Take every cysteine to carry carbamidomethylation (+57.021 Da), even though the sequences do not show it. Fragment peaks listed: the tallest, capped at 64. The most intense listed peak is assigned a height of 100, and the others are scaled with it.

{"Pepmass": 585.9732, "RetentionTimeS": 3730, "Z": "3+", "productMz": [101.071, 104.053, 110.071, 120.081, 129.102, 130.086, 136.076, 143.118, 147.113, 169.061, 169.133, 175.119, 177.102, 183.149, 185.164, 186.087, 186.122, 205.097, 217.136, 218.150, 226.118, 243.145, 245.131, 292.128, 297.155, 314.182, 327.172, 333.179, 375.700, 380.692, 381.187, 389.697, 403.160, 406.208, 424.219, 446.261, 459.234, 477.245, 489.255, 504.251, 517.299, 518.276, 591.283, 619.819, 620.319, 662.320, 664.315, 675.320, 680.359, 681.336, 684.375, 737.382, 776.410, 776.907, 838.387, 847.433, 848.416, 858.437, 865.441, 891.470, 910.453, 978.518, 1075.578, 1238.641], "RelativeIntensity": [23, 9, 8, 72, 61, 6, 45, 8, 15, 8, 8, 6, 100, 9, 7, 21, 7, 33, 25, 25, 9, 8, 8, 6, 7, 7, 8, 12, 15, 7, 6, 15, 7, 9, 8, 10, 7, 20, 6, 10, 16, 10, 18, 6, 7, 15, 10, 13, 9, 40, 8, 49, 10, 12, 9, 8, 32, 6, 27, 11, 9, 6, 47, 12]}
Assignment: GFANKYPIQGYALDAK
Estimated probability: 0.99
Molecular formula: C82H122N20O23 | Explained intensity: 76% | Bonds covered: 12 of 15 | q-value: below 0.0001
Fragment ions:
177.102,a2
120.081,immonium F
129.102,y1-H2O
737.382,y7
1075.578,y10
136.076,immonium Y
681.336,b6
205.097,b2
848.416,y8-NH3
865.441,y8
218.150,y2
101.071,immonium Q
186.087,internal AN
477.245,internal ANKY
517.299,y5
389.697,b7^2
147.113,y1
333.179,y3
776.907,y14^2+i
1238.641,y11
891.470,b8
446.261,y4
776.410,y14^2
518.276,b5
406.208,internal NKY
680.359,y6
243.145,internal NK
847.433,y8-H2O
424.219,y8-H2O^2
620.319,y11^2+i
380.692,b7-H2O^2
314.182,internal ANK
292.128,internal GYA
381.187,b7-NH3^2
978.518,y9
619.819,y11^2
130.086,y1-NH3

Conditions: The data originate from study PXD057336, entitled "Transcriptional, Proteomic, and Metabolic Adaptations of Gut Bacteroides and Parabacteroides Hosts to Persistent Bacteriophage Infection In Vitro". For digestion, trypsin was used. Spectra were recorded on Orbitrap Exploris 480 using HCD fragmentation.